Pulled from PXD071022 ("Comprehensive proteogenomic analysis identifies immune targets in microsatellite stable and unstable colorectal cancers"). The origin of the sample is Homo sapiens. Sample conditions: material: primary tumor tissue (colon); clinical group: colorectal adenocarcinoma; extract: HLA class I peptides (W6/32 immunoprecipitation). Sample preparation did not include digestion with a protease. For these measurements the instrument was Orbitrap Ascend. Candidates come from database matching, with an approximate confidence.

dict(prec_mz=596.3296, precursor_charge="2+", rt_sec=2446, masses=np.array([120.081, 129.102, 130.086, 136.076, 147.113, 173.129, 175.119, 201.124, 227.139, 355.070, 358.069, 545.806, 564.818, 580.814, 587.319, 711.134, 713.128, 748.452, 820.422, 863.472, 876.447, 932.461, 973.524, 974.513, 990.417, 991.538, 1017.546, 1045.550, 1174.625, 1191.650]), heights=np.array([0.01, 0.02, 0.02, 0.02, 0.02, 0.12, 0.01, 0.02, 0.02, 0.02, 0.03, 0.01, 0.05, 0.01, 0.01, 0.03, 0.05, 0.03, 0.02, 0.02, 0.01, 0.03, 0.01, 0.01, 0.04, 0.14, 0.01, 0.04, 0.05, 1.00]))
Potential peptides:
1) TVQDGRQFLK, 99%
Modified residues: none | Theoretical neutral mass: 1190.6408 Da | Precursor error: +3.3 ppm | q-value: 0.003 | Protein match: Phosphatidylserine synthase 2 (PTDSS2, Q9BVG9) | Residues: 146-155 | Species: Homo sapiens
Labelled peaks:
ion	m/z
Imm-F	120.081
y1-H2O	129.102
y1-NH3	130.086
y1	147.113
a2	173.129
b2	201.124
y9++	545.806
precursor-H2O++	587.319
y6	748.452
y7	863.472
b8	932.461
y8-H2O	973.524
y8-NH3	974.513
y8	991.538
a9	1017.546
b9	1045.550
precursor	1191.650